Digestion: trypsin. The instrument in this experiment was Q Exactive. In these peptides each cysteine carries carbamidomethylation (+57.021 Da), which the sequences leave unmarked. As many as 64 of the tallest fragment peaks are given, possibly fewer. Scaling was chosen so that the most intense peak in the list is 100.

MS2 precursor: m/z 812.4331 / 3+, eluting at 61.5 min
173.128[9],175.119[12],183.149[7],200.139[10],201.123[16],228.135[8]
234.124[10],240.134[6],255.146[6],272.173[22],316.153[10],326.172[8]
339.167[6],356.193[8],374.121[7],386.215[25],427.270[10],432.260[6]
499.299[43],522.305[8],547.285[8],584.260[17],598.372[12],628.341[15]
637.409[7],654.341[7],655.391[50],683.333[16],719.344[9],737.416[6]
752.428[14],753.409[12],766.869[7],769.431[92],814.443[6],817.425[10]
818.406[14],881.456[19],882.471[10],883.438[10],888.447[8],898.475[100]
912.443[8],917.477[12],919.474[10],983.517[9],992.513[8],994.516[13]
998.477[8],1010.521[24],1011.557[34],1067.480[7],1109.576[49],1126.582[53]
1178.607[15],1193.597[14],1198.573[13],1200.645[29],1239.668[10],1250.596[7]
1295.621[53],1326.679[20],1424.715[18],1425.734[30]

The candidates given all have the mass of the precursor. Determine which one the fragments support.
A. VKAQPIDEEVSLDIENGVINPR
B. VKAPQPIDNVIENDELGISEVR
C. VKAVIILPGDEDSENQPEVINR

The answer is A. For the b and y ions, the match counts are 20 for A, 2 for B and 1 for C.

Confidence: 0.99
Peak annotations: 173.128: int SL-CO; 175.119: y1; 200.139: int KA; 201.123: int SL; 228.135: int IN; 255.146: y2-NH3; 272.173: y2; 316.153: int EVS; 326.172: int PID; 374.121: int DEE; 386.215: y3; 427.270: b4; 499.299: y4; 584.260: int PIDEE; 598.372: y5; 637.409: b6; 655.391: y6; 752.428: b7; 769.431: y7; 881.456: b8; 898.475: y8; 919.474: b17^2+; 992.513: b9-H2O; 994.516: y9-NH3; 1010.521: b9; 1011.557: y9; 1109.576: b10; 1126.582: y10; 1178.607: b11-H2O; 1239.668: y11; 1326.679: y12; 1424.715: b13